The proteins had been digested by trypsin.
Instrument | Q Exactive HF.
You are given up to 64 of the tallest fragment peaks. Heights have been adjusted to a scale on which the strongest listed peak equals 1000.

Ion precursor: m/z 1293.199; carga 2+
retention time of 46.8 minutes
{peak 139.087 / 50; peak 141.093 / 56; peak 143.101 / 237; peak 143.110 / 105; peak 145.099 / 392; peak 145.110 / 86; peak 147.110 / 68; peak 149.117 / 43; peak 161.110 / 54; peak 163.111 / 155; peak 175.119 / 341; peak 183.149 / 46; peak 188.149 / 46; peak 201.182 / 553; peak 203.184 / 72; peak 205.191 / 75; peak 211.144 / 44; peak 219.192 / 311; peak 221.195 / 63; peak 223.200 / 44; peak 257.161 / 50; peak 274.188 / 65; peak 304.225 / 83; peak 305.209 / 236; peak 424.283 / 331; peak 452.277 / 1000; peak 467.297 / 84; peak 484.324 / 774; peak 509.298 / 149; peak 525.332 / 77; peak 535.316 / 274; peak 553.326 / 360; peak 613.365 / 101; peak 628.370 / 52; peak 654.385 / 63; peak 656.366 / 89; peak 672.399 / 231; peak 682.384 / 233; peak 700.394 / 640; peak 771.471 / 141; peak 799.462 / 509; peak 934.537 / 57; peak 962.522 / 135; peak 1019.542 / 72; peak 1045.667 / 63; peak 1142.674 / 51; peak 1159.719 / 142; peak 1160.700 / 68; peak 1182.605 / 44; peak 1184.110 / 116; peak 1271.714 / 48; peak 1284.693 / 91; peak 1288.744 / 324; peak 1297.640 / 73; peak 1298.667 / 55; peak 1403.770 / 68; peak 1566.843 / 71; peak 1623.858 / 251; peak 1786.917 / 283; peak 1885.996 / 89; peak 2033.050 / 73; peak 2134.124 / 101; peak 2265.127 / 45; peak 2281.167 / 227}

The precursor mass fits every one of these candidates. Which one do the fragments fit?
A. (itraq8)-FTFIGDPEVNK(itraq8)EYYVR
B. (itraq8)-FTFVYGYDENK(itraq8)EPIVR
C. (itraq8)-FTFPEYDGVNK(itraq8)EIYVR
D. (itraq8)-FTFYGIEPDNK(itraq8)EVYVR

Answer: B, (itraq8)-FTFVYGYDENK(itraq8)EPIVR. Matching the b and y ions to the spectrum gives 8 for A, 22 for B, 8 for C and 8 for D.

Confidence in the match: firm
Identified fragments: 452.277: b1, 484.324: y4, 700.394: b3, 799.462: b4, 553.326: b2, 175.119: y1, 424.283: a1, 1288.744: y8, 1786.917: y12, 535.316: b2-18, 1623.858: y11, 305.209: whole tag, 682.384: b3-18, 672.399: a3, 1159.719: y7, 771.471: a4, 962.522: b5, 613.365: y5, 2134.124: y15, 1284.693: parent-17(2+), 1885.996: y13, 467.297: y4-17, 525.332: a2, 2033.050: y14, 1297.640: b8, 1019.542: b6, 1566.843: y10, 1403.770: y9, 274.188: y2, 1045.667: y6, 1142.674: y7-17, 257.161: y2-17, 1271.714: y8-17, 183.149: internal PI-28, 211.144: internal PI, 1182.605: b7